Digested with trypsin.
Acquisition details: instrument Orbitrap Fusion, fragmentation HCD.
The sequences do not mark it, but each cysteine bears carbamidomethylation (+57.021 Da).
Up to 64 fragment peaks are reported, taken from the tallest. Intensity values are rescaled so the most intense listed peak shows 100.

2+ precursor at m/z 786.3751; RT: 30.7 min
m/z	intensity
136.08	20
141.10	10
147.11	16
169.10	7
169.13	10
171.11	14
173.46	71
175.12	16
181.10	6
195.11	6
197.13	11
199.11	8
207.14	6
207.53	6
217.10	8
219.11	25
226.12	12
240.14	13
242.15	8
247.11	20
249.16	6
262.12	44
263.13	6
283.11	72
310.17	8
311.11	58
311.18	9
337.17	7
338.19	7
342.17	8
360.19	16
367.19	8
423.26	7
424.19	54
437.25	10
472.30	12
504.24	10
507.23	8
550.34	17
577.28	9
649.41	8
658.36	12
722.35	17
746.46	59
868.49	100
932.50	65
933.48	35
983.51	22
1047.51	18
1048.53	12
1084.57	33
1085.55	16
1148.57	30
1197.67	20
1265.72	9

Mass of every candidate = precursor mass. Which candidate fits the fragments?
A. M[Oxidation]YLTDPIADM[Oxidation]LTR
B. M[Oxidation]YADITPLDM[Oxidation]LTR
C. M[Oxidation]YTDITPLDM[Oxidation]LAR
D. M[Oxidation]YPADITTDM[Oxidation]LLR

Choose A, M[Oxidation]YLTDPIADM[Oxidation]LTR.

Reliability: 0.99
Fragment matches: y8-CH4SO at 868.49, a2 at 283.11, y8 at 932.50, b2 at 311.11, b3 at 424.19, y10-CH4SO at 1084.57, y10 at 1148.57, immonium Y at 136.08, b2-CH4SO at 247.11, y9 at 1047.51, y6 at 722.35, b3-CH4SO at 360.19, y1 at 175.12, b4-H2O at 507.23